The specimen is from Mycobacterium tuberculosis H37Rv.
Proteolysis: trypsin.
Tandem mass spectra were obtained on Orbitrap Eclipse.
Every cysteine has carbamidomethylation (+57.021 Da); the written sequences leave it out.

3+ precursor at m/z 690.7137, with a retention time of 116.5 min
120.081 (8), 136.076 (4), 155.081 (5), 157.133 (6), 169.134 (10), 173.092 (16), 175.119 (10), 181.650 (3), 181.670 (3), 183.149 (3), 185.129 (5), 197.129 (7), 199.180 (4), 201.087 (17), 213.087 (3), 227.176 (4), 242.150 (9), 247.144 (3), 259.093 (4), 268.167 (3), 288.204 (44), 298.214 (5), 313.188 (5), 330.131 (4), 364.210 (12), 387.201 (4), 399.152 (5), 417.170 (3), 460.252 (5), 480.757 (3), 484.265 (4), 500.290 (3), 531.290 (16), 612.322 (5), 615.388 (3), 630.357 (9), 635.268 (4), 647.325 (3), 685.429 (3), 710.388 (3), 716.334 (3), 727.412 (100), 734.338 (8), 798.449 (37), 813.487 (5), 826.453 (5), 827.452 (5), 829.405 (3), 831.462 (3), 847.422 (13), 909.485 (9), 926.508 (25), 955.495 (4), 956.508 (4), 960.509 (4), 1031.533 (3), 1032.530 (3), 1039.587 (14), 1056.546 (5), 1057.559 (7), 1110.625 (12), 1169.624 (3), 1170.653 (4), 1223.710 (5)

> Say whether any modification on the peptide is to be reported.
Nope.

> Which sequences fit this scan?
* AEESAFVLLALQAPVAGDLR (99%)

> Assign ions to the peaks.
{"immonium F": 120.081, "internal LA-CO": 157.133, "internal PV-CO": 169.134, "a_2": 173.092, "y_1": 175.119, "internal LA": 185.129, "internal PV": 197.129, "internal LL-CO": 199.180, "b_2": 201.087, "internal LL": 227.176, "internal LQ": 242.150, "internal FV": 247.144, "internal EE": 259.093, "internal APV": 268.167, "y_2": 288.204, "internal LLA": 298.214, "internal ALQ": 313.188, "b_3": 330.131, "y_7++": 364.210, "b_4-H2O": 399.152, "y_4": 460.252, "y_5": 531.290, "y_6": 630.357, "b_6": 635.268, "y_7-NH3": 710.388, "b_7-H2O": 716.334, "y_7": 727.412, "b_7": 734.338, "y_8": 798.449, "b_8-H2O": 829.405, "b_8": 847.422, "y_9-NH3": 909.485, "y_9": 926.508, "b_9": 960.509, "b_10": 1031.533, "b_10 iso1": 1032.530, "y_10": 1039.587, "y_11": 1110.625, "y_12": 1223.710}

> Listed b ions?
b2, b3, b6, b7, b8, b9 and b10.

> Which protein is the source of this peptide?
Phosphate-specific transport system accessory protein PhoU homolog 2 (phoU2, P9WI95), residues 59 to 78.

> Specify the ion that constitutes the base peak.
The peak at m/z 727.412 belongs to y_7, i.e. the last 7 residues (PVAGDLR), charge 1+.

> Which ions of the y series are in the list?
y1, y2, y4, y5, y6, y7, y8, y9, y10, y11 and y12.